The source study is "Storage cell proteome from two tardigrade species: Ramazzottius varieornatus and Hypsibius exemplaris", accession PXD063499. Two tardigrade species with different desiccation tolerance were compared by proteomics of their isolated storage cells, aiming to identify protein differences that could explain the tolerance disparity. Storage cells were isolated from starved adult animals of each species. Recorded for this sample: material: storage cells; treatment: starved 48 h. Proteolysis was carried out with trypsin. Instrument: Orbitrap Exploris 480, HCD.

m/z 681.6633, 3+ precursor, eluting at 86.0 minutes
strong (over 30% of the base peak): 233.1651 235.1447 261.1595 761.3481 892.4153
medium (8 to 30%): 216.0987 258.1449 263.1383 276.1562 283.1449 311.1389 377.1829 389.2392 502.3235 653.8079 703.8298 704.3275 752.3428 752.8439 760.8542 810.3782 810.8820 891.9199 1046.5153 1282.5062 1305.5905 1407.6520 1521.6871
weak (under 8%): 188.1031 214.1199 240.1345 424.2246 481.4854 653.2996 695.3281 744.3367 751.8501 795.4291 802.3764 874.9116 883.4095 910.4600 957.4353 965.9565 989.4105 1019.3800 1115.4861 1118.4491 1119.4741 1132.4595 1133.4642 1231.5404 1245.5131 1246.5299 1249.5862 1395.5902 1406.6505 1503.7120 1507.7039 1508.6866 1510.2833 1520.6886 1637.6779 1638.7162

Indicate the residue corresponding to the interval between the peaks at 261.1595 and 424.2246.
Gap of 163.0651 observed, consistent with residue mass 163.0633 for tyrosine (Y).

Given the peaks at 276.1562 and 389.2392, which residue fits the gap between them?
The gap amounts to 113.0830; the matching residue is leucine or isoleucine (L/I) at residue mass 113.0841.

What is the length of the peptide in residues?
17 residues in total.

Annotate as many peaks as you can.
276.1562 [y2+ +EK]; 389.2392 [y3+ +L]; 502.3235 [y4+ +L]; 1046.5153 [y8+]; 1305.5905 [y11+ +GSD]; 653.2996 [y11++]; 1406.6505 [y12+ +T]; 703.8298 [y12++]; 1520.6886 [y13+ +N]; 760.8542 [y13++]; 810.3782 [y14++ +V]; 891.9199 [y15++ +Y]; 261.1595 [b2+ +LF]; 424.2246 [b3+ +Y]; 258.1449 [y2-H2O+]; 892.4153 [y7-NH3+]; 751.8501 [y13-H2O++]; 752.3428 [y13-NH3++]; 883.4095 [y15-NH3++]; 1231.5404 [b11-H2O+]; 1395.5902 [b12-NH3+]; 233.1651 [a2+]; 188.1031 [internal NT-CO]; 214.1199 [internal VN]; 216.0987 [internal NT]; 235.1447 [internal YV-CO]; 263.1383 [internal YV]; 283.1449 [internal FY-CO]; 311.1389 [internal FY]; 377.1829 [internal YVN]; 752.8439 [y13-NH3++ isotope]; 810.8820 [y14++ isotope]

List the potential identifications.
LFYVNTGSDHDYELLEK
Match probability: 99%
Also possible: none found

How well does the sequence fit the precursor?
m/z (calc) = 681.6617; error = +2.3 ppm.

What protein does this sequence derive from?
Peptidase M28 domain-containing protein (RvY_00736-1, A0A1D1UDU7, Ramazzottius varieornatus), residues 194 to 210.